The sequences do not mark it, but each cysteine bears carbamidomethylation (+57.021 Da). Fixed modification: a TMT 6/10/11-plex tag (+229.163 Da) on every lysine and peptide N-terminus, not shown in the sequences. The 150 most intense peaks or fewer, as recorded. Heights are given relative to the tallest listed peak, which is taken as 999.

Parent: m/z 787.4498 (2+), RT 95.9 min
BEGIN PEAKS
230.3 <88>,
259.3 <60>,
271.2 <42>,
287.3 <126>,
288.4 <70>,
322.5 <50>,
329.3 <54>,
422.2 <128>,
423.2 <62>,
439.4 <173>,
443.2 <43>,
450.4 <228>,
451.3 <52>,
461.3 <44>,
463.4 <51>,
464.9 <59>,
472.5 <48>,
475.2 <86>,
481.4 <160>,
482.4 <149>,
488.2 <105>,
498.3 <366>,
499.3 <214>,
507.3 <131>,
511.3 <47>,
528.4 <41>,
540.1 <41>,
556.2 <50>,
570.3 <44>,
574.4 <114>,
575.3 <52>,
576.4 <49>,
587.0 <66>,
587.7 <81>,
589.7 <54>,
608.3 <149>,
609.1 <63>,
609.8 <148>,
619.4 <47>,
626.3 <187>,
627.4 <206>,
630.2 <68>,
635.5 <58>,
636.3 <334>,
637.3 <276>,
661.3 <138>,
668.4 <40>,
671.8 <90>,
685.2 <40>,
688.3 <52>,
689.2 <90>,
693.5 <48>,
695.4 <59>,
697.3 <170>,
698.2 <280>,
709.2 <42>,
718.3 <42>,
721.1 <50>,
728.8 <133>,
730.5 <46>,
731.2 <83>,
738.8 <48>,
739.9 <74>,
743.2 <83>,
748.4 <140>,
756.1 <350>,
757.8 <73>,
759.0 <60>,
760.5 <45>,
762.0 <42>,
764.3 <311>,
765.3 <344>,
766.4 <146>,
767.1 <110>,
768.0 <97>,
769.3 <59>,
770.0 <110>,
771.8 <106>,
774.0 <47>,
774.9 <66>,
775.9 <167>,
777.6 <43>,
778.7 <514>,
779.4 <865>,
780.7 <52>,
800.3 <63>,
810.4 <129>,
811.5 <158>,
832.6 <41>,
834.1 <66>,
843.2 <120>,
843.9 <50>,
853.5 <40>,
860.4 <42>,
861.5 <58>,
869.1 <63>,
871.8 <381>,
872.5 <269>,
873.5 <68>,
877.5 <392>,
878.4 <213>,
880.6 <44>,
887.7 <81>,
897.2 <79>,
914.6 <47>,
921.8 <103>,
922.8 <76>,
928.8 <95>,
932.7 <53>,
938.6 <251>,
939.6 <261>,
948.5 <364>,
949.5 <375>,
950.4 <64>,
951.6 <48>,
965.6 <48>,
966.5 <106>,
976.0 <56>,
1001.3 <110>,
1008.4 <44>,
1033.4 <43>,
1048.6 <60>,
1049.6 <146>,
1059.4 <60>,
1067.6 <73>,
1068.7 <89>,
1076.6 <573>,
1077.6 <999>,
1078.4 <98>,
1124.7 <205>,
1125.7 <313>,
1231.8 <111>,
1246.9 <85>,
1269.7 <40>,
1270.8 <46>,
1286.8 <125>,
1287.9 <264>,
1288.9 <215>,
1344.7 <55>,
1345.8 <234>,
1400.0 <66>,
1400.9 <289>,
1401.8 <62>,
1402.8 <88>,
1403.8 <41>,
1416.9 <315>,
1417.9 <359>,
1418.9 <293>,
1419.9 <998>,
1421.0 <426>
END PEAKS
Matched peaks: 259.3 (a1), 271.2 (y2-NH3), 287.3 (b1), 422.2 (a2), 450.4 (b2), 451.3 (b2 13C), 498.3 (y4), 507.3 (b3), 608.3 (a4 or y5-H2O), 626.3 (y5), 636.3 (b4), 697.3 (y6), 764.3 (b5), 778.7 (parent-H2O^2), 779.4 (parent-NH3^2), 810.4 (y7), 860.4 (b6-NH3), 877.5 (b6), 878.4 (b6 13C), 938.6 (y8), 948.5 (b7), 1048.6 (a8), 1049.6 (y9-H2O), 1067.6 (y9), 1076.6 (b8), 1124.7 (y10), 1286.8 (b10)
Putative peptide: GYGEQLAQPILR
Est. probability: 99%
Elemental formula: C68[13C]4H117N18[15N]O20; Calculated mass: 1572.8827 Da; Mass error: +1.5 ppm; Bond coverage: 9 of 11; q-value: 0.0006; Protein match: Proteasome subunit beta (PAPYR_6071, A0ABQ8UJX6); Position in protein: 146-157; Neutral mass: 1572.885 Da; Residues whose order the peaks leave open: P9-I10, L11-R12

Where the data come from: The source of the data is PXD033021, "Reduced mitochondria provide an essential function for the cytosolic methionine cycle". The sample was sourced from Paratrimastix pyriformis. Sample conditions: material: cells; tmt channels: differential centrifugation subcellular fractions (LOPIT). Protease: trypsin. The instrument was Orbitrap Fusion, and the fragmentation method was CID. MS2 resolution: low (0.5 m/z tolerance).